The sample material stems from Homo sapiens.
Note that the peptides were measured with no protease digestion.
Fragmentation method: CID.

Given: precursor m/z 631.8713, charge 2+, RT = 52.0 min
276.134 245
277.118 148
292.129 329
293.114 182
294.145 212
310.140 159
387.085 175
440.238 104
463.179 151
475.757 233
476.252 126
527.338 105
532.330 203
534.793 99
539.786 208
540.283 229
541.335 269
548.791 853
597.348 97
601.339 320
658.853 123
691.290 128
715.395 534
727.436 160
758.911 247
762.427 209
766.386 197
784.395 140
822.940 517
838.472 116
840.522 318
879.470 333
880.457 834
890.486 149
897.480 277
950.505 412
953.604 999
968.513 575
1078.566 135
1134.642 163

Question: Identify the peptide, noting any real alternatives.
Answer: KEIKDILIQY (confidence 0.99)

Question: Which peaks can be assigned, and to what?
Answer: y(2)-18 at 292.129, y(2)-17 at 293.114, y(2) at 310.140, b(9)-18^2+ at 532.330, b(9)^2+ at 541.335, b(6) at 727.436, b(7) at 840.522, b(8) at 953.604, y(9) at 1134.642
Looks chimeric with: EEIQQRLAQF (2+), giving y(2) at 294.145, y(6) at 762.427, b(6) at 784.395, y(7) at 890.486, b(7) at 897.480, b(8) at 968.513